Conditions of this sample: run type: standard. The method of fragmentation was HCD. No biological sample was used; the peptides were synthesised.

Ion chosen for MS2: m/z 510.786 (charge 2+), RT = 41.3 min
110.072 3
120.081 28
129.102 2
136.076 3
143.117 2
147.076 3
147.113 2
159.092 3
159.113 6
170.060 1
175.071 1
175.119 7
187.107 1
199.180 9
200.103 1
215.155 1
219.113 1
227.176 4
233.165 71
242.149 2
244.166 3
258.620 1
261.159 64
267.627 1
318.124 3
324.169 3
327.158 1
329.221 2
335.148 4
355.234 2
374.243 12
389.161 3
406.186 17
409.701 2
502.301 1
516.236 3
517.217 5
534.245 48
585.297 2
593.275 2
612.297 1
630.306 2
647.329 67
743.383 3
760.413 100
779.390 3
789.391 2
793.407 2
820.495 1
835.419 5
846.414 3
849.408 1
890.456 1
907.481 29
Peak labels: 175.119: y1 +R, 335.148: y2 +C[Carbamidomethyl], 406.186: y3 +A, 534.245: y4 +Q, 267.627: y4++, 647.329: y5 +L, 324.169: y5++, 760.413: y6 +L, 907.481: y7 +F, 261.159: b2 +IF, 374.243: b3 +L, 318.124: y2-NH3, 389.161: y3-NH3, 516.236: y4-H2O, 517.217: y4-NH3, 630.306: y5-NH3, 743.383: y6-NH3, 890.456: y7-NH3, 233.165: a2, 199.180: internal LL-CO, 200.103: internal QA, 227.176: internal LL, 242.149: internal LQ, 355.234: internal LLQ, 502.301: internal FLLQ, 120.081: immonium F
Plausible peptides:
  IFLLQAC[Carbamidomethyl]R | 99%
Modified residues: carbamidomethylation on C7; Monoisotopic mass: 1019.5586 Da; Neutral mass: 1019.557 Da